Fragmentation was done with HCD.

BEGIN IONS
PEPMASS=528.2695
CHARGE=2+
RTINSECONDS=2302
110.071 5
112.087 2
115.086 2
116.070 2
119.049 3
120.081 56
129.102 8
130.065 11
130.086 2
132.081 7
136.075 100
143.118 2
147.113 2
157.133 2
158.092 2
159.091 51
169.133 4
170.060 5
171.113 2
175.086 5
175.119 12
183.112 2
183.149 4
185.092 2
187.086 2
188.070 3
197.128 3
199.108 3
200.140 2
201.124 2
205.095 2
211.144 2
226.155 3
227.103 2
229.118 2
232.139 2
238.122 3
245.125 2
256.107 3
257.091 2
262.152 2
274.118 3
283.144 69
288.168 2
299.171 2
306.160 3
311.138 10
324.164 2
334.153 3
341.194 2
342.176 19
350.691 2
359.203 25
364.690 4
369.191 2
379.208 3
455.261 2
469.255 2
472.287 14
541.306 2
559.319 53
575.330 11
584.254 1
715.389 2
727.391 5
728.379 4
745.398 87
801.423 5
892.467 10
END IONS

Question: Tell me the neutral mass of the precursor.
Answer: Computed: 1054.524 Da. Method: (m/z − 1.00728) × 2.

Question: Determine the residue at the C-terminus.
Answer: Arginine, symbol R.

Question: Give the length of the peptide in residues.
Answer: Its length is 8 residues.

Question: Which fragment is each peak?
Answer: 175.12: y1 +R, 262.15: y2 +S, 359.20: y3 +P, 472.29: y4 +L, 559.32: y5 +S, 745.40: y6 +W, 892.47: y7 +F, 311.14: b2 +YF, 584.25: b4 +WS, 158.09: y1-NH3, 245.13: y2-NH3, 341.19: y3-H2O, 342.18: y3-NH3, 455.26: y4-NH3, 541.31: y5-H2O, 727.39: y6-H2O, 728.38: y6-NH3, 364.69: y6-NH3++, 283.14: a2, 183.11: int. SL-H2O, 183.15: int. LP-CO, 185.09: int. PS, 201.12: int. SL, 211.14: int. LP, 256.11: int. WS-H2O, 274.12: int. WS, 306.16: int. FW-CO, 334.15: int. FW, 112.09: immonium R-NH3, 120.08: immonium F, 136.08: immonium Y, 159.09: immonium W

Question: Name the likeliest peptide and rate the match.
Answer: YFWSLPSR
Est. probability: 0.99
Close rivals: nothing close

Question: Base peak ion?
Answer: Ion: immonium Y. m/z: 136.075. Corresponds to the immonium ion of tyrosine.

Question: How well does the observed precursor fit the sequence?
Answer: The calculated m/z equals 528.2691; accordingly, the error equals +0.8 ppm.